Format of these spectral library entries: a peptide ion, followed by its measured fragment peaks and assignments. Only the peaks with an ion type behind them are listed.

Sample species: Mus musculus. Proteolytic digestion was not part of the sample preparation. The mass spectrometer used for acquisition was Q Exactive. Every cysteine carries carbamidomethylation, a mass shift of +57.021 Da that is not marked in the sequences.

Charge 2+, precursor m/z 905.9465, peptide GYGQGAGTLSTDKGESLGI
-----
102.055 ... 72 (immonium E)
136.075 ... 61 (immonium Y)
171.112 ... 20 (y2-H2O)
186.088 ... 30 (int. GAG)
189.123 ... 30 (y2)
193.097 ... 79 (a2)
221.091 ... 76 (b2)
243.109 ... 27 (int. GQG)
278.113 ... 27 (b3)
349.151 ... 14 (int. YGQ)
406.171 ... 25 (b4)
446.167 ... 15 (b5-NH3)
516.218 ... 25 (b6-H2O)
517.206 ... 33 (b6-NH3)
630.320 ... 29 (y13-H2O++)
674.285 ... 32 (b8-H2O)
746.338 ... 17 (b16-H2O++)
787.377 ... 32 (b9-H2O)
919.470 ... 34 (y9)
1006.503 ... 100 (y10)
1119.586 ... 61 (y11)
1220.639 ... 20 (y12)
1277.655 ... 96 (y13)
1348.689 ... 20 (y14)
1405.717 ... 67 (y15)
1422.645 ... 19 (b15)
-----
Probability correct: 0.99

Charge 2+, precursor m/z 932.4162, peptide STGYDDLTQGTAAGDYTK
-----
101.070 ... 6 (immonium Q)
129.102 ... 38 (y1-H2O)
130.086 ... 7 (y1-NH3)
136.075 ... 51 (immonium Y)
143.081 ... 8 (int. AA)
147.112 ... 12 (y1)
161.092 ... 10 (a2)
171.076 ... 10 (b2-H2O)
189.086 ... 18 (b2)
193.097 ... 15 (int. GY-CO)
212.103 ... 5 (int. TQ-H2O)
221.092 ... 9 (int. GY)
228.097 ... 27 (b3-H2O)
230.113 ... 5 (int. TQ)
246.108 ... 11 (b3)
248.160 ... 18 (y2)
336.119 ... 12 (int. GYD)
381.176 ... 20 (a4)
394.124 ... 7 (int. YDD)
409.171 ... 6 (b4)
411.223 ... 25 (y3)
437.165 ... 11 (int. TGYD)
451.144 ... 11 (int. GYDD)
506.186 ... 9 (b5-H2O)
524.197 ... 8 (b5)
526.251 ... 8 (y4)
583.270 ... 38 (y5)
621.214 ... 14 (b6-H2O)
639.220 ... 9 (b6)
654.307 ... 43 (y6)
724.309 ... 5 (a7)
725.345 ... 40 (y7)
734.292 ... 8 (b7-H2O)
752.307 ... 6 (b7)
826.393 ... 20 (y8)
835.337 ... 5 (b8-H2O)
865.398 ... 14 (y9-H2O)
883.410 ... 100 (y9)
993.467 ... 9 (y10-H2O)
994.446 ... 37 (y10-NH3)
1011.470 ... 32 (y10)
1094.511 ... 8 (y11-H2O)
1112.515 ... 88 (y11)
1225.604 ... 23 (y12)
1340.623 ... 14 (y13)
1455.662 ... 28 (y14)
-----
Probability correct: 0.99